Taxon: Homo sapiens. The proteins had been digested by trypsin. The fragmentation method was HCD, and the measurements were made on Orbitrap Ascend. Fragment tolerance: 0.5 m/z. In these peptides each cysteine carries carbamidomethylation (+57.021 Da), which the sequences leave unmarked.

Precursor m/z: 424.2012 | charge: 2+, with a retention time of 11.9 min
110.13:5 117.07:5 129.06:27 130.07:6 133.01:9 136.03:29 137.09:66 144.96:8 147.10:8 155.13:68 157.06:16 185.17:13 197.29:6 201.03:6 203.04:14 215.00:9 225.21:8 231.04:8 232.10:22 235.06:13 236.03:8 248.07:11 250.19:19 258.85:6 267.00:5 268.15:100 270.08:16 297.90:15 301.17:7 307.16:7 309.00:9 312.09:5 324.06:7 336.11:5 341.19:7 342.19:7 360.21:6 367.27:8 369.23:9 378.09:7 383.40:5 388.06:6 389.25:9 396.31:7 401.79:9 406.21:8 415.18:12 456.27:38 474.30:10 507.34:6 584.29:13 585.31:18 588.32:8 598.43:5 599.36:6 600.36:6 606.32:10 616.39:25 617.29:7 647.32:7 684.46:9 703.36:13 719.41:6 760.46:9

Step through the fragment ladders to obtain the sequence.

The precursor ion at m/z 424.2012 carries charge 2+, so its neutral mass is 846.388 Da.

y ions read from the C-terminal end; the starting point is water plus a proton (19.018):
y? 185.17: +166.15 = a gap of unknown composition
y? 369.23: +184.06 = tentatively A + L/I, or P + S, order unknown
y? 456.27: +87.04 = S
y? 616.39: +160.12 = C(+57.02)
y? 703.36: +86.97 = S
y? 760.46: +57.10 = G
MH+ - last y ion: 86.94 = S

b ladder from the N-terminus, baseline proton = 1.007:
b2 144.96: +143.95 = tentatively G + S, order unknown
b3 232.10: +87.14 = S

These singly charged ions give only part of the sequence: SGSCS<184.06><166.15>.

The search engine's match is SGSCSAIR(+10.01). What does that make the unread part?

184.06 Da is AI, whose residues add up to 184.121.
166.15 Da is R(+10.01), whose residues add up to 166.109.
Total: 846.389 Da calculated, 846.388 Da from the precursor.

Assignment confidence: very strong
Ions assigned:
* 117.07 = a(2)
* 144.96 = b(2)
* 185.17 = y(1)
* 232.10 = b(3)
* 369.23 = y(3)
* 415.18 = prec-18^2
* 456.27 = y(4)
* 599.36 = y(5)-17
* 616.39 = y(5)
* 617.29 = y(5) iso1
* 703.36 = y(6)
* 760.46 = y(7)